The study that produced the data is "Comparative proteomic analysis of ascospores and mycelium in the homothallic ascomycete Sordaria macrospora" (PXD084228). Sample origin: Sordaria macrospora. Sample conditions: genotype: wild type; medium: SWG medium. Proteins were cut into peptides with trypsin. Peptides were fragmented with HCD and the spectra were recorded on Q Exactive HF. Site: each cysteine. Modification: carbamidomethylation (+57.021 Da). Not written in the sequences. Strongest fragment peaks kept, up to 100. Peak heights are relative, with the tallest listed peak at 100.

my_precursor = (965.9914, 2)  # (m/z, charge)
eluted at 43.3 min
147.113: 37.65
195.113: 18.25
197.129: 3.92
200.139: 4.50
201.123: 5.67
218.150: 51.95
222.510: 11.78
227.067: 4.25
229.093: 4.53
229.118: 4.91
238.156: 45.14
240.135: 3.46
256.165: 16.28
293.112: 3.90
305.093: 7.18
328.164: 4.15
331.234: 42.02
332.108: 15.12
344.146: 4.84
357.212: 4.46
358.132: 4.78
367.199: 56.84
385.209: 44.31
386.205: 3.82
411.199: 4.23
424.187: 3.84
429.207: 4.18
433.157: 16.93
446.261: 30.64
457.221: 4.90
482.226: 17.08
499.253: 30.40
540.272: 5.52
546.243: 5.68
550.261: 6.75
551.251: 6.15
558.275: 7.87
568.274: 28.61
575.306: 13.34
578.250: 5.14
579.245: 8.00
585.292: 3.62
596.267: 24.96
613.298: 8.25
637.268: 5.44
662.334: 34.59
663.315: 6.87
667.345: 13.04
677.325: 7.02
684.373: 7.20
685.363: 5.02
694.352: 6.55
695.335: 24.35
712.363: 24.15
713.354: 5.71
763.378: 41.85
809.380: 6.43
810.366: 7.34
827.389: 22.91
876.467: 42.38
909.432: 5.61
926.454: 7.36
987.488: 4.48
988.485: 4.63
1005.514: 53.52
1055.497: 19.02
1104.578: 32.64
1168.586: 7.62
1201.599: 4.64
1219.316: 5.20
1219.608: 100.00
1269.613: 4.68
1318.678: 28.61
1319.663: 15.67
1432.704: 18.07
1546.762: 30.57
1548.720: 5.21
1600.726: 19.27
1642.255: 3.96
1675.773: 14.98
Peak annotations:
y1: 147.113
y2: 218.150
y3: 331.234
y4: 446.261
y5: 575.306
y6: 662.334
y7: 763.378
y8: 876.467
y9: 1005.514
y10: 1104.578
y11: 1219.608
y12: 1318.678
y13: 1432.704
y14: 1546.762
y15: 1675.773
b2: 256.165
b3: 385.209
b4: 499.253
b5: 613.298
b6: 712.363
b7: 827.389
b8: 926.454
b9: 1055.497
b10: 1168.586
b11: 1269.613
b14: 1600.726
y2-H2O: 200.139
y2-NH3: 201.123
y5-NH3: 558.275
y9-H2O: 987.488
y9-NH3: 988.485
y11-H2O: 1201.599
b2-H2O: 238.156
b3-H2O: 367.199
b4-NH3: 482.226
b5-NH3: 596.267
b6-H2O: 694.352
b6-NH3: 695.335
b7-H2O: 809.380
b7-NH3: 810.366
b8-NH3: 909.432
a3: 357.212
internal NN: 229.093
internal VE: 229.118
internal NNV: 328.164
internal SED: 332.108
internal DVE: 344.146
internal TSED: 433.157
Peptide: (fo)-VKENNVDVELTSEDLAK
Assignment confidence: very likely
Modified residues: formylation on the N-terminus; Molecular formula: C81H135N21O33; Error: +7.8 ppm; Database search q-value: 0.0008; Observed mass: 1929.968 Da; Order taken from the database: V1-K2